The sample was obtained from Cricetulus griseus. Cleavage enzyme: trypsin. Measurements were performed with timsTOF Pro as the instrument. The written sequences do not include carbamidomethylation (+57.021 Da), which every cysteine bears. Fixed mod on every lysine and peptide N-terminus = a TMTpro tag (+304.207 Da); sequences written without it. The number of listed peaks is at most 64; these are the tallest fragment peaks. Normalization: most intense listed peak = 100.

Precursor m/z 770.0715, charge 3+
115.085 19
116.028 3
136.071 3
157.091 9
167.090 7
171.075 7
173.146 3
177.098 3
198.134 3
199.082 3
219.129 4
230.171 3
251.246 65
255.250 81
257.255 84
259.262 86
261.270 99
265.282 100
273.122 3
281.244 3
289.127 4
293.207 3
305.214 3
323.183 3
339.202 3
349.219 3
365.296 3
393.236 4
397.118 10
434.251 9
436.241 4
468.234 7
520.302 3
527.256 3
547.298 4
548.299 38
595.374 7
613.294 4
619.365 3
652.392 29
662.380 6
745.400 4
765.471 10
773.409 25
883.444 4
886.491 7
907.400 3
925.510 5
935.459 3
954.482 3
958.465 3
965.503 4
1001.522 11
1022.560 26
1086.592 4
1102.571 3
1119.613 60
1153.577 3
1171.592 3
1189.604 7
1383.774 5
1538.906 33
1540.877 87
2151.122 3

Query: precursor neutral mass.
The calculation (m/z − 1.00728) × 3 returns 2307.193 Da.

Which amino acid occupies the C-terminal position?
K (lysine).

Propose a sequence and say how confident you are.
1) ENPQLDTSPPCLGGSK [near certain, 99%]

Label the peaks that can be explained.
595.374 -> y3; 652.392 -> y4; 765.471 -> y5; 925.510 -> y6; 1022.560 -> y7; 1119.613 -> y8; 434.251 -> b1; 548.299 -> b2; 773.409 -> b4; 886.491 -> b5; 1001.522 -> b6; 1102.571 -> b7; 1189.604 -> b8; 1171.592 -> b8-H2O; 520.302 -> a2; 339.202 -> internal-PQL; 305.214 -> intact tag

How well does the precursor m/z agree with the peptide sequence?
By calculation the m/z is 770.0748, which means an error of -4.3 ppm.

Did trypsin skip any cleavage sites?
Missed cleavages: none.

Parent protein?
BolA-like protein 1 (Bola1, A0A9J7H901), residues 149 to 164 (shared; other genes: 1).